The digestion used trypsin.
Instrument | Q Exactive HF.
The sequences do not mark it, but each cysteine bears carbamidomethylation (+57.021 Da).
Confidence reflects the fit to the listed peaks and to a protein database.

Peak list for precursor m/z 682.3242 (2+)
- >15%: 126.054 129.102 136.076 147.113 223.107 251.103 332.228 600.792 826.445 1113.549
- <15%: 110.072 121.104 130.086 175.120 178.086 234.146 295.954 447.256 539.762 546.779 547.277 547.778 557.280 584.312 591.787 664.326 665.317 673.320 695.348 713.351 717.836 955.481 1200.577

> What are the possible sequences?
YSGTELEHDGKK - strong, 90%

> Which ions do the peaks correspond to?
136.076 immonium Y, 129.102 y1-H2O, 223.107 a2, 600.792 y11++, 147.113 y1, 332.228 y3, 1113.549 y10, 251.103 b2, 826.445 y7, 713.351 y6, 110.072 immonium H, 591.787 y11-H2O++, 1200.577 y11, 130.086 y1-NH3, 584.312 y5, 557.280 y10++, 673.320 precursor-H2O++, 447.256 y4, 955.481 y8, 695.348 y6-H2O

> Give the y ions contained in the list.
y1, y3, y4, y5, y6, y7, y8, y10 and y11.

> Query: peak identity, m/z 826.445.
m/z 826.445 is assigned as y7, that is, the last 7 residues (LEHDGKK), charge 1+.